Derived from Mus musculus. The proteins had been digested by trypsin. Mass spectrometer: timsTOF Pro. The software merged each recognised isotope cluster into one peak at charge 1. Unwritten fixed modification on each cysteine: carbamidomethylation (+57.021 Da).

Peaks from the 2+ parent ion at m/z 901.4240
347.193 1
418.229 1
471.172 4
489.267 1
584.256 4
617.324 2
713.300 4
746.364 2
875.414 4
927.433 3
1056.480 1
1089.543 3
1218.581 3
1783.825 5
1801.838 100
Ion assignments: 347.193 [y3], 418.229 [y4], 489.267 [y5], 617.324 [y6], 746.364 [y7], 875.414 [y8], 1089.543 [y9], 1218.581 [y10], 471.172 [b4], 584.256 [b5], 713.300 [b6], 927.433 [b7], 1056.480 [b8], 1801.838 [parent]
Best match: DPEEIEK[+86.0368]EEQAAAEK
Confidence: 0.90
Could also be: -
Modified residues: hydroxyisobutyrylation on K7
Monoisotopic mass: 1800.8265 Da
Intensity explained: 96%
Source protein: Small ribosomal subunit protein uS2 (Rpsa, P14206)
Organism: Mus musculus
Measured neutral mass: 1800.833 Da